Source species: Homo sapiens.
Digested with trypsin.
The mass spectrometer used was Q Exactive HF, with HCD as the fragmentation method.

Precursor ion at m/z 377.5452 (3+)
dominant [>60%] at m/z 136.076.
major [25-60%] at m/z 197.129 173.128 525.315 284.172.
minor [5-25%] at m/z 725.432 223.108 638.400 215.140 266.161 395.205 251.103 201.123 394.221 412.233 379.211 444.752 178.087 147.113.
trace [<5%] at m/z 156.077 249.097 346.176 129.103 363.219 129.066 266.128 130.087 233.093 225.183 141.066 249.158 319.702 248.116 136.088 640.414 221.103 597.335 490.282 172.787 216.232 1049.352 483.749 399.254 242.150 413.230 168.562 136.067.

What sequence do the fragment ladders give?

The precursor's neutral mass is 1129.614 Da, given m/z 377.5452 and charge 3+.

Here is the y series, read from the C-terminus and starting from water plus a proton (19.018):
y1 147.113: +128.095 = K
y2 284.172: +137.059 = H
y3 412.233: +128.061 = Q
y4 525.315: +113.082 = L/I
y5 638.400: +113.085 = L/I
y6 725.432: +87.032 = S
End of the y ladder to MH+: 405.19 = a gap that this step does not resolve

Partial sequence: <405.19>SLLQHK. Each L may be isoleucine.

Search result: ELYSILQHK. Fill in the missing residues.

- ELY: calculated 405.190, observed 405.19
The peptide's calculated mass is 1129.613 Da.

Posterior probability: 0.99
Fragment matches: {"y1-H2O": 129.103, "y1-NH3": 130.087, "Y immonium": 136.076, "y1": 147.113, "int SI-CO": 173.128, "int SI": 201.123, "a2": 215.140, "int YS-CO": 223.108, "int YS-H2O": 233.093, "int LQ": 242.150, "int YS": 251.103, "y2-H2O": 266.161, "y2": 284.172, "y5++": 319.702, "y6++": 363.219, "int LQH": 379.211, "y3-H2O": 394.221, "y3-NH3": 395.205, "y3": 412.233, "y7++": 444.752, "y4": 525.315, "y5": 638.400, "y6": 725.432}